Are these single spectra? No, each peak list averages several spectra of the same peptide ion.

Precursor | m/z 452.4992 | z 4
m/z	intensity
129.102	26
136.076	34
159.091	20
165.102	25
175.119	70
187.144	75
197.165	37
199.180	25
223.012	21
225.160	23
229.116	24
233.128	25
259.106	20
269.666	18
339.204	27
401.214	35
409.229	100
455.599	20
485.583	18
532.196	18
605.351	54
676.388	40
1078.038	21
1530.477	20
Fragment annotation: 175.119 (y1) | 409.229 (y3) | 605.351 (y5) | 676.388 (y6) | 199.180 (a2) | 229.116 (int. VE) | 136.076 (immonium Y)
Candidates, best first: {"LLVETDSPYLAPVPHR": "high, 90%"}
PTMs: none; Molecular formula: C83H131N21O24; Calculated mass: 1805.9676 Da; Share of listed intensity explained: 44%; Cleavages seen: 4 of 15; Organism: Escherichia coli; Stretches of unproven order: L1-L10, P12-V13, P14-H15

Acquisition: This one is from Escherichia coli. Tandem mass spectra were obtained by HCD.